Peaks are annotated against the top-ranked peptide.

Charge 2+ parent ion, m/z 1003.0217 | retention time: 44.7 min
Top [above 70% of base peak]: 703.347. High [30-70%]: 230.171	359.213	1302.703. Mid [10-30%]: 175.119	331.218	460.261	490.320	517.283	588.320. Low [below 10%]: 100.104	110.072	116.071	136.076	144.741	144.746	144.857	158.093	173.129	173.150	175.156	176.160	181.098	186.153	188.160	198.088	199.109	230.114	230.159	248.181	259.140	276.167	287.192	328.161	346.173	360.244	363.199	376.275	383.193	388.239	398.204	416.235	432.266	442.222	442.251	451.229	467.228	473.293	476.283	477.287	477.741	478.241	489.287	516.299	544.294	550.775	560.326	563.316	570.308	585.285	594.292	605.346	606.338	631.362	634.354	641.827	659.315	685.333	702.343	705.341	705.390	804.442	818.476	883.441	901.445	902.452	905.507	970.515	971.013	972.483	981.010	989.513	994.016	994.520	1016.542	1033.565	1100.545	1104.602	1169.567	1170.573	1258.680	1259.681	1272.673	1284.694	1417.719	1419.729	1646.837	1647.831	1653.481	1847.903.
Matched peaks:
175.119	y1
276.167	y2
363.199	y3
476.283	y4
563.316	y5
634.354	y6
705.390	y7
818.476	y8
905.507	y9
1033.565	y10
517.283	y10++
1104.602	y11
1302.703	y13
1417.719	y14
1646.837	y16
359.213	b1
460.261	b2
588.320	b3
703.347	b4
901.445	b6
972.483	b7
1100.545	b8
158.093	y1-NH3
259.140	y2-NH3
346.173	y3-NH3
1016.542	y10-NH3
544.294	y11-NH3++
1284.694	y13-H2O
442.251	b2-H2O
570.308	b3-H2O
685.333	b4-H2O
883.441	b6-H2O
1169.567	b9-H2O
331.218	a1
432.266	a2
560.326	a3
994.016	parent-H2O++
994.520	parent-NH3++
181.098	internal PT-H2O
199.109	internal PT
230.114	internal TQ
398.204	internal PTAQ
230.171	tag ion
1170.573	b9-H2O iso1
1647.831	y16 iso1
Top candidate: [TMT6plex]-ETQDPTAQSLAASLSTR - 0.99
Modified residues: a TMT 6/10/11-plex tag on the N-terminus; Elemental formula: C80[13C]4H142N23[15N]O32; Calculated mass: 2004.0327 Da; Mass error: -1.9 ppm; Intensity explained: 73%; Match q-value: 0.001; Protein match: von Willebrand factor A domain-containing protein 8 (Vwa8, Q8CC88); Position in protein: 643-659; Measured neutral mass: 2004.029 Da; Residues the ladder does not order: P5-T6

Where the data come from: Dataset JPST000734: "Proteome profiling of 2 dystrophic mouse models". The sample was obtained from Mus musculus. The sample: strain: C57BL/6 background; material: tibialis anterior muscle; health: mixed: healthy and Duchenne muscular dystrophy models; multiplexed genotypes: wild type, mdx, mdx52 (3 mice each); fraction: IEF fraction 26. Cleavage enzyme: trypsin. The measurements used Q Exactive as the mass spectrometer and HCD for fragmentation.